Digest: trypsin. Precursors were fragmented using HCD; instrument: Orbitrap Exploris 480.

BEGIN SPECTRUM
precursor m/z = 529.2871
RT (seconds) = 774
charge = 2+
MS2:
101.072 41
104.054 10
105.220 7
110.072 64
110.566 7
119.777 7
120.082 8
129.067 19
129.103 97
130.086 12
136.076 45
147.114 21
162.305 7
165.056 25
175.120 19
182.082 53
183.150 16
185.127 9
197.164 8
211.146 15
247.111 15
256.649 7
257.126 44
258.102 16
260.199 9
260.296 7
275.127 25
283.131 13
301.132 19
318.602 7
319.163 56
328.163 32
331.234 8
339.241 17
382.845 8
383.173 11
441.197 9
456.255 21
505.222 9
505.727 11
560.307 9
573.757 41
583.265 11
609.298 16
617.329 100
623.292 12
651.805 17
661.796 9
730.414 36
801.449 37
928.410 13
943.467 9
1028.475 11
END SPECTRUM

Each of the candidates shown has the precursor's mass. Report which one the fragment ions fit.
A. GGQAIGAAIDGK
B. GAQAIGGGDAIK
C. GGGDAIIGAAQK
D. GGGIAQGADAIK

Answer: B (GAQAIGGGDAIK).

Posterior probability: 0.99
Marked peaks: a2 (101.072) | b2 (129.067) | y1-H2O (129.103) | y1-NH3 (130.086) | y1 (147.114) | b3 (257.126) | y2 (260.199) | b4 (328.163) | y3 (331.234) | y10-H2O(2+) (456.255) | y6 (560.307) | y7 (617.329) | y8 (730.414) | y9 (801.449)